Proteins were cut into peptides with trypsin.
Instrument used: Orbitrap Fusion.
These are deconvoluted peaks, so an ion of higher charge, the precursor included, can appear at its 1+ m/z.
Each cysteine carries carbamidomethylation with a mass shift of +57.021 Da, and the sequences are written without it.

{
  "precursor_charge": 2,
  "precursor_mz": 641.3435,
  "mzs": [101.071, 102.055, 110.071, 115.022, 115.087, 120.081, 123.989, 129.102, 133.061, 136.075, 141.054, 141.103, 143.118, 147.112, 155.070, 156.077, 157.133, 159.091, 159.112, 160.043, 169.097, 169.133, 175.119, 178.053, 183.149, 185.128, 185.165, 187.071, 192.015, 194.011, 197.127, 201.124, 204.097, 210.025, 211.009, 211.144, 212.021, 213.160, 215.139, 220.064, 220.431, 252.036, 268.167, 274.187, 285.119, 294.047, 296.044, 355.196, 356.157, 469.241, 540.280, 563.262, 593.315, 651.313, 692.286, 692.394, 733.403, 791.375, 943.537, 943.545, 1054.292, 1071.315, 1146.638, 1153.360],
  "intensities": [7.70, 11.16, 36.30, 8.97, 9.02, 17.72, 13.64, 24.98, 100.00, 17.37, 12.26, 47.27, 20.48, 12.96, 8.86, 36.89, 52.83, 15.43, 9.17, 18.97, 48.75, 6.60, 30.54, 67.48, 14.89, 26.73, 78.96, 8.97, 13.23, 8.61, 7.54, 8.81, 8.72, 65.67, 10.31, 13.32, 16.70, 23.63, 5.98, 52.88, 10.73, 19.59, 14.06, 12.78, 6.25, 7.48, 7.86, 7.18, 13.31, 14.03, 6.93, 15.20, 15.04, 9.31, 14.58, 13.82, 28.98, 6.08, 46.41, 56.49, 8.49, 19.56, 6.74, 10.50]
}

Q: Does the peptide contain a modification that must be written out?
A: No reportable modification.

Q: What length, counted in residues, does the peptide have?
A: Length: 12 residues.

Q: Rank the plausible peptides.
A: ALSTLQQALAEH
Conf.: 0.98

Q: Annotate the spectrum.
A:
156.077 → y1
285.119 → y2
356.157 → y3
469.241 → y4
540.280 → y5
185.128 → b2
651.313 → y6-NH3
355.196 → b4-H2O
157.133 → a2
101.071 → imm Q
102.055 → imm E
110.071 → imm H